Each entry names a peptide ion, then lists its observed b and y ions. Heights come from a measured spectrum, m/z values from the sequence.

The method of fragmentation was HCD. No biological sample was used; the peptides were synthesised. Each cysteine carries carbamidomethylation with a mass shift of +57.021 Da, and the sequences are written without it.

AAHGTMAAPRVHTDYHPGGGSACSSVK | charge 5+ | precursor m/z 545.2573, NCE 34
- 143.081	18 = b2+
- 147.113	84 = y1+
- 246.181	30 = y2+
- 280.140	62 = b3+
- 290.642	17 = y5++
- 326.160	6 = y6++
- 333.213	35 = y3+
- 337.162	16 = b4+
- 398.187	5 = y8++
- 420.245	89 = y4+
- 438.210	27 = b5+
- 472.898	12 = b14+++
- 482.743	12 = b10++
- 503.735	100 = y11++
- 527.253	14 = b15+++
- 532.277	13 = b11++
- 569.250	36 = b6+
- 572.264	7 = y12++
- 572.939	13 = b16+++
- 580.276	97 = y5+
- 600.806	9 = b12++
- 624.297	13 = b18+++
- 640.287	37 = b7+
- 643.304	6 = b19+++
- 651.313	38 = y6+
- 662.311	30 = b20+++
- 671.318	24 = y19+++
- 691.322	36 = b21+++
- 708.844	44 = b14++
- 711.309	17 = y14++
- 711.324	17 = b8+
- 715.001	9 = b22+++
- 718.676	14 = y21+++
- 738.345	31 = y7+
- 762.357	16 = y22+++
- 790.375	34 = b15++
- 795.367	11 = y8+
- 852.388	25 = y9+
- 858.905	16 = b16++
- 909.409	46 = y10+
- 1006.462	52 = y11+
- 1006.474	52 = y19++

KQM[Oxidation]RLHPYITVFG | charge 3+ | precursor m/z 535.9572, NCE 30
- 223.108	100 = y2+
- 405.724	5 = b6++
- 423.224	14 = y4+
- 454.250	4 = b7++
- 535.782	45 = b8++
- 536.308	41 = y5+
- 592.324	32 = b9++
- 601.838	17 = y10++
- 642.848	96 = b10++
- 673.381	4 = b5+
- 692.382	97 = b11++
- 765.916	4 = b12++
- 810.440	20 = b6+

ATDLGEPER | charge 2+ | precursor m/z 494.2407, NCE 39
- 173.092	18 = b2+
- 175.119	34 = y1+
- 288.119	19 = b3+
- 294.143	2 = y5++
- 304.162	2 = y2+
- 401.214	72 = y3+
- 530.257	9 = y4+
- 587.267	100 = b6+
- 587.278	100 = y5+
- 700.362	50 = y6+
- 815.389	51 = y7+
- 916.437	4 = y8+

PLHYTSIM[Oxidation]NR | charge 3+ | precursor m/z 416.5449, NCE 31
- 174.605	4 = b3++
- 175.119	16 = y1+
- 211.144	5 = b2+
- 256.137	7 = b4++
- 275.144	8 = y4++
- 289.162	29 = y2+
- 306.661	14 = b5++
- 318.660	4 = y5++
- 348.203	58 = b3+
- 350.177	9 = b6++
- 436.197	100 = y3+
- 450.716	1 = y7++
- 511.266	14 = b4+
- 519.245	5 = y8++
- 549.281	27 = y4+
- 575.787	2 = y9++
- 612.314	8 = b5+
- 636.313	45 = y5+
- 699.346	19 = b6+
- 737.361	12 = y6+
- 812.430	1 = b7+
- 900.424	11 = y7+

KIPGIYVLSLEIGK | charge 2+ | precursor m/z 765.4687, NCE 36
- 147.113	25 = y1+
- 204.134	81 = y2+
- 242.186	39 = b2+
- 317.218	74 = y3+
- 446.261	37 = y4+
- 559.345	32 = y5+
- 644.879	32 = y12++
- 646.377	82 = y6+
- 759.461	100 = y7+
- 858.529	78 = y8+
- 1021.593	91 = y9+
- 1134.677	17 = y10+
- 1191.698	41 = y11+
- 1288.751	60 = y12+

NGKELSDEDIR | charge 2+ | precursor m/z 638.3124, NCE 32
- 172.072	4 = b2+
- 175.119	9 = y1+
- 288.203	100 = y2+
- 300.167	9 = b3+
- 315.166	2 = b6++
- 403.230	4 = y3+
- 429.209	23 = b4+
- 494.715	1 = b9++
- 532.273	13 = y4+
- 542.293	9 = b5+
- 552.780	14 = y9++
- 581.291	11 = y10++
- 647.299	9 = y5+
- 734.332	40 = y6+
- 744.352	2 = b7+
- 847.416	44 = y7+
- 873.395	1 = b8+
- 976.458	54 = y8+
- 988.422	9 = b9+
- 1101.506	1 = b10+
- 1104.553	2 = y9+
- 1161.575	1 = y10+

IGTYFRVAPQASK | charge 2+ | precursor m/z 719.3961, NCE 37
- 147.113	61 = y1+
- 171.113	26 = b2+
- 234.145	86 = y2+
- 272.160	18 = b3+
- 305.182	50 = y3+
- 369.700	4 = b6++
- 419.235	2 = b7++
- 433.241	7 = y4+
- 435.224	1 = b4+
- 454.753	7 = b8++
- 503.279	10 = b9++
- 530.293	53 = y5+
- 567.309	8 = b10++
- 583.819	5 = y10++
- 601.330	11 = y6+
- 602.827	2 = b11++
- 634.343	6 = y11++
- 662.854	19 = y12++
- 700.399	7 = y7+
- 738.393	48 = b6+
- 837.462	22 = b7+
- 856.500	10 = y8+
- 908.499	100 = b8+
- 1003.568	17 = y9+
- 1005.552	5 = b9+
- 1133.610	47 = b10+
- 1166.632	18 = y10+
- 1204.647	25 = b11+
- 1267.679	8 = y11+
- 1291.679	11 = b12+
- 1324.701	25 = y12+

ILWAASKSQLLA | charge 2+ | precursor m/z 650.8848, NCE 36
- 203.139	57 = y2+
- 227.175	100 = b2+
- 413.255	33 = b3+
- 484.292	37 = b4+
- 555.329	14 = b5+
- 642.361	4 = b6+
- 659.409	21 = y6+
- 746.441	30 = y7+
- 770.456	9 = b7+
- 817.478	52 = y8+
- 857.488	16 = b8+
- 888.515	48 = y9+
- 985.547	68 = b9+
- 1074.594	17 = y10+
- 1098.631	18 = b10+

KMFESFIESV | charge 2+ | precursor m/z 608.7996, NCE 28
- 118.086	37 = y1+
- 205.118	100 = y2+
- 260.143	3 = b2+
- 334.161	11 = y3+
- 385.681	1 = b6++
- 407.211	4 = b3+
- 442.223	2 = b7++
- 447.245	3 = y4+
- 506.744	3 = b8++
- 536.254	11 = b4+
- 550.260	3 = b9++
- 623.286	11 = b5+
- 681.345	1 = y6+
- 770.354	63 = b6+
- 883.438	70 = b7+
- 1012.481	78 = b8+
- 1099.513	20 = b9+

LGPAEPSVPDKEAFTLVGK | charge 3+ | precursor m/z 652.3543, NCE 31
- 147.113	3 = y1+
- 171.113	7 = b2+
- 204.134	16 = y2+
- 268.166	5 = b3+
- 303.203	7 = y3+
- 339.203	4 = b4+
- 416.287	3 = y4+
- 468.245	6 = b5+
- 496.792	4 = y9++
- 517.334	4 = y5+
- 554.306	2 = y10++
- 565.298	1 = b6+
- 602.832	27 = y11++
- 646.330	1 = b13++
- 652.366	12 = y12++
- 664.403	6 = y6+
- 695.882	3 = y13++
- 735.440	8 = y7+
- 744.409	100 = y14++
- 751.398	2 = b8+
- 808.930	18 = y15++
- 844.449	23 = y16++
- 864.483	7 = y8+
- 892.975	13 = y17++
- 921.486	23 = y18++
- 992.578	3 = y9+
- 1107.604	2 = y10+
- 1204.657	20 = y11+
- 1303.726	1 = y12+
- 1390.758	1 = y13+
- 1487.810	3 = y14+

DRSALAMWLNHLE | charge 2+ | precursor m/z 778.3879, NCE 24
- 148.060	4 = y1+
- 261.145	7 = y2+
- 272.135	1 = b2+
- 398.203	14 = y3+
- 430.204	2 = b4+
- 466.226	1 = b8++
- 512.246	11 = y4+
- 522.768	2 = b9++
- 543.289	3 = b5+
- 579.790	1 = b10++
- 614.326	5 = b6+
- 625.330	7 = y5+
- 648.319	70 = b11++
- 704.861	100 = b12++
- 720.874	27 = y12++
- 745.366	11 = b7+
- 811.410	8 = y6+
- 931.445	8 = b8+
- 942.450	3 = y7+
- 1013.487	3 = y8+
- 1044.530	11 = b9+
- 1126.571	2 = y9+
- 1158.572	13 = b10+
- 1295.631	3 = b11+

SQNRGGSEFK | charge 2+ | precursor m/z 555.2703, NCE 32
- 147.113	42 = y1+
- 216.098	9 = b2+
- 294.181	53 = y2+
- 408.683	5 = b8++
- 447.725	5 = y8++
- 486.242	5 = b4+
- 510.256	2 = y4+
- 511.754	5 = y9++
- 600.285	3 = b6+
- 624.299	5 = y6+
- 687.317	10 = b7+
- 816.359	100 = b8+
- 894.443	8 = y8+
- 963.428	39 = b9+

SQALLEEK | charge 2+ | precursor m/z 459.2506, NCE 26
- 147.113	3 = y1+
- 216.098	50 = b2+
- 276.155	13 = y2+
- 287.135	15 = b3+
- 316.187	1 = y5++
- 400.219	3 = b4+
- 405.198	8 = y3+
- 415.735	2 = y7++
- 518.282	20 = y4+
- 631.366	23 = y5+
- 702.403	100 = y6+
- 830.462	1 = y7+